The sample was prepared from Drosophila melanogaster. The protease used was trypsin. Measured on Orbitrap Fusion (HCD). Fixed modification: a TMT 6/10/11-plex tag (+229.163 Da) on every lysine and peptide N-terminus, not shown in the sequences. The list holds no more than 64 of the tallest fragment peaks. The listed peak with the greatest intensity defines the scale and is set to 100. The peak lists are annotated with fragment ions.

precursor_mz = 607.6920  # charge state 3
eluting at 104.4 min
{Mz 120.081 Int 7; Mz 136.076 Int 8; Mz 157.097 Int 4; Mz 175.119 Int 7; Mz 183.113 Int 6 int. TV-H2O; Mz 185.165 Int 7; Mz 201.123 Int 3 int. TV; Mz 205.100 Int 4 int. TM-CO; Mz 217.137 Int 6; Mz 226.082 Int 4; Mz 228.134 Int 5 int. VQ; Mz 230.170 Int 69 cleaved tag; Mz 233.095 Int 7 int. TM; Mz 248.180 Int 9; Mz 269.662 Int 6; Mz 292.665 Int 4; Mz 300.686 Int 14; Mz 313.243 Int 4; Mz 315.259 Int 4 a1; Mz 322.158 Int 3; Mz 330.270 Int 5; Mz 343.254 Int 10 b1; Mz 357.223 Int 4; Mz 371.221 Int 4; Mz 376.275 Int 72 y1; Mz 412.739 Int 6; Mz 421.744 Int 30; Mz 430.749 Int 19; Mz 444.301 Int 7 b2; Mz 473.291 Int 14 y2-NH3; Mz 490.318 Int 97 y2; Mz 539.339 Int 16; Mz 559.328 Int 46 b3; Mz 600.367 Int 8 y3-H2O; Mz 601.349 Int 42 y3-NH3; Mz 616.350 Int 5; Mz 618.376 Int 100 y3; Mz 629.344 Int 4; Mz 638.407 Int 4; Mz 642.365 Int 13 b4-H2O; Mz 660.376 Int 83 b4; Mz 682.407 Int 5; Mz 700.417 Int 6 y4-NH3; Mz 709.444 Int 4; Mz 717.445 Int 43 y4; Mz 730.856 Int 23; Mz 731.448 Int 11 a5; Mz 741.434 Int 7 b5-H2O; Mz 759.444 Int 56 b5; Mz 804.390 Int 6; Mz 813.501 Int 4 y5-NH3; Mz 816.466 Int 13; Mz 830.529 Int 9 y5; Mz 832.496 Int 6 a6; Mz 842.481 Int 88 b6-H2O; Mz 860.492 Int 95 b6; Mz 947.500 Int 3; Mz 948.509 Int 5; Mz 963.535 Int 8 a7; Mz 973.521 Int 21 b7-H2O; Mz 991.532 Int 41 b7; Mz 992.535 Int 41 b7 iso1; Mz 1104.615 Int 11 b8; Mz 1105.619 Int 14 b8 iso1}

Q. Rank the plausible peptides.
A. LTDTVTMLVQNK, 0.99

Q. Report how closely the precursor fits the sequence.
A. Calculated m/z 607.6900 implies an error of +3.2 ppm.

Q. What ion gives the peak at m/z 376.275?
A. mz=376.275; ion=y1; description=the last residue (K), charge 1+

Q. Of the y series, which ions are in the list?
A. y1, y2, y3, y4 and y5.